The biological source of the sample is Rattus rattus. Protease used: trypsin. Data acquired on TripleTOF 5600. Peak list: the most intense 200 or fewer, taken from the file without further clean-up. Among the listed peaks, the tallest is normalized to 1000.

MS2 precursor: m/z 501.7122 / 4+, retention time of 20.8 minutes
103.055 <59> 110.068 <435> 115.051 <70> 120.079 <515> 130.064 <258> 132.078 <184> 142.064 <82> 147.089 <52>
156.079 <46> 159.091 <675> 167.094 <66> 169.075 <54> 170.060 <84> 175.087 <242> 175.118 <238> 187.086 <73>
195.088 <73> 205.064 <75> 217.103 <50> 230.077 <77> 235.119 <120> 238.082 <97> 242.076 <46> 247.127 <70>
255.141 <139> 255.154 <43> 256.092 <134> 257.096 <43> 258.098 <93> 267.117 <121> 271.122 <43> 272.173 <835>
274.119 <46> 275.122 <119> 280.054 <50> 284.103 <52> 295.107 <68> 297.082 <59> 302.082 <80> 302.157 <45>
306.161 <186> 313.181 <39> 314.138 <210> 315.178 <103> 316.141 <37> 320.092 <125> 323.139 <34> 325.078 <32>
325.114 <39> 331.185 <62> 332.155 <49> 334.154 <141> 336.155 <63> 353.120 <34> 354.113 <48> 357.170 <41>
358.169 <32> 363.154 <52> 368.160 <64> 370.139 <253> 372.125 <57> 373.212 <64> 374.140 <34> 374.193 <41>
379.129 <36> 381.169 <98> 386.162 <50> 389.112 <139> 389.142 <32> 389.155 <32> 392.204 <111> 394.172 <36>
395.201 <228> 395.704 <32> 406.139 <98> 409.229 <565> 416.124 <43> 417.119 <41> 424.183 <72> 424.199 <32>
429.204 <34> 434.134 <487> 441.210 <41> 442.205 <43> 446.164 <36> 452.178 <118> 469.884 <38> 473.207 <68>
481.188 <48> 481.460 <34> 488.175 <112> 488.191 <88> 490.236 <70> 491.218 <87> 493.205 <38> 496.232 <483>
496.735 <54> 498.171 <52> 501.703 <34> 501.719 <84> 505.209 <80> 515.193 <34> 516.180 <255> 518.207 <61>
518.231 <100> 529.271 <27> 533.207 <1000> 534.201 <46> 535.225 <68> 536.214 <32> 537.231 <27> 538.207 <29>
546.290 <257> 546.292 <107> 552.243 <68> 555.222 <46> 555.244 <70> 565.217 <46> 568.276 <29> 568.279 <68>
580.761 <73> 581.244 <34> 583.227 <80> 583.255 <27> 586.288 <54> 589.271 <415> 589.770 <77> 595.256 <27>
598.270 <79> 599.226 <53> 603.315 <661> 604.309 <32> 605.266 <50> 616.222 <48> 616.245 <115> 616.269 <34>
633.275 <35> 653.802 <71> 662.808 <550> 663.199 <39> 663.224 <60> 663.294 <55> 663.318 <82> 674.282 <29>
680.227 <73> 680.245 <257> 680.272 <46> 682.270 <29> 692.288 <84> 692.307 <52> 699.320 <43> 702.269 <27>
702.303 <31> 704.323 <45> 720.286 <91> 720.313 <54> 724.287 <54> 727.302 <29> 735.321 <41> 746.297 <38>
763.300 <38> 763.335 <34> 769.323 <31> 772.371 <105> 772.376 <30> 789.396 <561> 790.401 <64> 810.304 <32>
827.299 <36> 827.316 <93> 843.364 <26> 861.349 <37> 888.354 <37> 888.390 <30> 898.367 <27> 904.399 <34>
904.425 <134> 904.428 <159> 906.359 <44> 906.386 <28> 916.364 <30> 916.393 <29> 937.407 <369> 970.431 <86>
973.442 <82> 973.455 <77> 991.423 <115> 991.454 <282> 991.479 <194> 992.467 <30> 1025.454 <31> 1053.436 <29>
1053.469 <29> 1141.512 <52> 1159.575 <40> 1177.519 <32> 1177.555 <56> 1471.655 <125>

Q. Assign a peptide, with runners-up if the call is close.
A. M(ox)GDNVM(ox)FWSDWGHHPR
Certainty: 0.99
Other candidates: nothing close

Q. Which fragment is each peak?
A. 175.118 -> y1; 272.173 -> y2; 409.229 -> y3; 546.290 -> y4; 603.315 -> y5; 302.157 -> y5++; 789.396 -> y6; 395.201 -> y6++; 904.425 -> y7; 991.454 -> y8; 496.232 -> y8++; 1177.519 -> y9; 589.271 -> y9++; 662.808 -> y10++; 442.205 -> y10+++; 1471.655 -> y11; 491.218 -> y11+++; 205.064 -> b2; 320.092 -> b3; 434.134 -> b4; 533.207 -> b5; 680.245 -> b6; 827.316 -> b7; 255.141 -> y2-NH3; 392.204 -> y3-NH3; 529.271 -> y4-NH3; 586.288 -> y5-NH3; 772.371 -> y6-NH3; 973.442 -> y8-H2O; 580.761 -> y9-NH3++; 653.802 -> y10-H2O++; 302.082 -> b3-H2O; 370.139 -> b4-CH4SO; 416.124 -> b4-H2O; 515.193 -> b5-H2O; 516.180 -> b5-NH3; 616.245 -> b6-CH4SO; 663.224 -> b6-NH3; 906.359 -> b15-H2O++; 406.139 -> a4; 505.209 -> a5; 501.719 -> precursor++++; 167.094 -> internal-GH-CO; 195.088 -> internal-GH; 230.077 -> internal-DN; 235.119 -> internal-HP; 274.119 -> internal-WS; 306.161 -> internal-FW-CO; 334.154 -> internal-FW; 381.169 -> internal-WGH; 429.204 -> internal-GHHP; 518.231 -> internal-WGHH; 536.214 -> internal-FWSD; 120.079 -> Imm-F; 159.091 -> Imm-W; 395.704 -> y6++ isotope; 496.735 -> y8++ isotope; 589.770 -> y9++ isotope; 790.401 -> y6 isotope

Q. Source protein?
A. Low-density lipoprotein receptor-related protein 2 (Lrp2, P98158, Rattus norvegicus), residues 1564 to 1579 (shared; other genes: 1).

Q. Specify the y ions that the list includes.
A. y1, y2, y3, y4, y5, y6, y7, y8, y9, y10 and y11.

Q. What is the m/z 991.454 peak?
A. That's y8 at m/z 991.454, in other words the last 8 residues (SDWGHHPR), charge 1+.